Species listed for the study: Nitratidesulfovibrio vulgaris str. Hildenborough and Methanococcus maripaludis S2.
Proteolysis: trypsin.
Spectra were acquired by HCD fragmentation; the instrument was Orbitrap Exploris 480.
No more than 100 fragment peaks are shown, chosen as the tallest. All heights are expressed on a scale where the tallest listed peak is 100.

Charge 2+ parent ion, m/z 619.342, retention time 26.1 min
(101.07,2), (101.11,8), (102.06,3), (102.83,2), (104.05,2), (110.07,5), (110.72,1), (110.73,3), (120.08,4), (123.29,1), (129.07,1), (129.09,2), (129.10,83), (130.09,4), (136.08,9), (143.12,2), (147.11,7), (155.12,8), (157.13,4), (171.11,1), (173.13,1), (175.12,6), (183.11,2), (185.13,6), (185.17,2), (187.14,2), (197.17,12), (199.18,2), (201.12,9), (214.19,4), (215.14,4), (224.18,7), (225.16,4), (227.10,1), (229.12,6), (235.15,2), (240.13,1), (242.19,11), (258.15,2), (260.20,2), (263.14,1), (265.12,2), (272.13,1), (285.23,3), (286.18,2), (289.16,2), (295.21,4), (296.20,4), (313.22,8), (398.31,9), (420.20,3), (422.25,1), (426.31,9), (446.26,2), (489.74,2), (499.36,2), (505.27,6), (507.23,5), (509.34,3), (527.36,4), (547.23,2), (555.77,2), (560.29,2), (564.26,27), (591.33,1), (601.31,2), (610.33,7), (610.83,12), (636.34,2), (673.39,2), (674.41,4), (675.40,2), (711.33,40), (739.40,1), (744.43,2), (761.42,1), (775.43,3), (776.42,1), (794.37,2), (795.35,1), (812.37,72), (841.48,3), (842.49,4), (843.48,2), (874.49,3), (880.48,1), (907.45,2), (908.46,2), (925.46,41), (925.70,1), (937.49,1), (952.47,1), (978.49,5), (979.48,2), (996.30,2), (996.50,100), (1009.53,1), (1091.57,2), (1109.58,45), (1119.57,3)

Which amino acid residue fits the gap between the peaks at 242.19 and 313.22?
The spacing of 71.03 matches alanine (A), whose residue mass is 71.04.

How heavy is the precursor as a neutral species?
By the relation M = (m/z − 1.00728) × 2, M is 1236.669 Da.

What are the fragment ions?
y1 +R at 175.12, y3 +GG at 289.16, y4 +M at 420.20, y5 +S at 507.23, y6 +G at 564.26, y7 +F at 711.33, y8 +T at 812.37, y9 +L at 925.46, y10 +A at 996.50, y11 +L at 1109.58, b2 +KL at 242.19, b3 +A at 313.22, b4 +L at 426.31, b5 +T at 527.36, y3-NH3 at 272.13, y6-NH3 at 547.23, y8-NH3 at 795.35, y9-H2O at 907.45, y10-H2O at 978.49, y10-NH3 at 979.48, y10-H2O++ at 489.74, y11-H2O at 1091.57, b2-H2O at 224.18, b2-NH3 at 225.16, b3-H2O at 295.21, b3-NH3 at 296.20, b5-H2O at 509.34, a1 at 101.11, a2 at 214.19, a3 at 285.23, a4 at 398.31, a5 at 499.36, precursor-H2O++ at 610.33, precursor-NH3++ at 610.83, int. LA-CO at 157.13, int. LA at 185.13, int. LT-CO at 187.14, int. LT at 215.14, int. ALT at 286.18, Imm-M at 104.05, Imm-F at 120.08, y9-H2O isotope at 908.46

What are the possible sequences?
  KLALTFGSMGGR	almost certain, 99%

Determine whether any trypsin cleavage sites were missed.
The number of missed sites is 1: after K1.

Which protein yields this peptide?
Type A flavoprotein (MMP1134, Q6LY57, Methanococcus maripaludis), residues 346 to 357.

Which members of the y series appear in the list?
y1, y3, y4, y5, y6, y7, y8, y9, y10 and y11.